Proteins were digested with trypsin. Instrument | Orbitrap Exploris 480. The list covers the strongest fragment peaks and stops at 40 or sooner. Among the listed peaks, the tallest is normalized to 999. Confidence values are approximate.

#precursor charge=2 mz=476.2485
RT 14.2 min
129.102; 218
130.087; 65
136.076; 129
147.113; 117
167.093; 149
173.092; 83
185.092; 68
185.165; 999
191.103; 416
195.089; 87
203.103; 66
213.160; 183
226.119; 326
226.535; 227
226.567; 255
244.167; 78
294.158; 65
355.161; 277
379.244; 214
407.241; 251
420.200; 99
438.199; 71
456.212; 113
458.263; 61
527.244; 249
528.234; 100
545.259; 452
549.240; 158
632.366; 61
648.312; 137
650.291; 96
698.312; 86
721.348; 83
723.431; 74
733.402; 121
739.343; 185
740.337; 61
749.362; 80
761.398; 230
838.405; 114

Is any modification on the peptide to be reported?
None.

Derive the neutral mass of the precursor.
The expression (m/z − 1.00728) × 2 evaluates to 950.482 Da.

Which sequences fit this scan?
LVGHPQETA
Assignment confidence: 0.98

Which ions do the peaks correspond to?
{"y2 +TA": 191.103, "y5 +PQE": 545.259, "y7 +GH": 739.343, "y8 +V": 838.405, "b2 +LV": 213.160, "b4 +GH": 407.241, "b7 +PQE": 761.398, "y2-H2O": 173.092, "y5-H2O": 527.244, "y5-NH3": 528.234, "a2": 185.165, "a4": 379.244, "a7": 733.402, "internal-GH-CO": 167.093, "internal-GH": 195.089, "internal-PQ": 226.119, "internal-VGH": 294.158, "internal-PQE": 355.161, "internal-GHPQ": 420.200, "internal-PQET": 456.212}

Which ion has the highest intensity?
m/z 185.165 is a2: the first 2 residues (LV), charge 1+, minus CO.

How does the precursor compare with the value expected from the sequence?
The mass error is +0.3 ppm, as the calculated m/z is 476.2483.

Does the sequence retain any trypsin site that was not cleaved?
Missed cleavages: none.

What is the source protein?
GroES-like protein (DAEQUDRAFT_741028, A0A165LU24, Daedalea quercina), residues 337 to 345 (other genes whose proteins hold it: 1).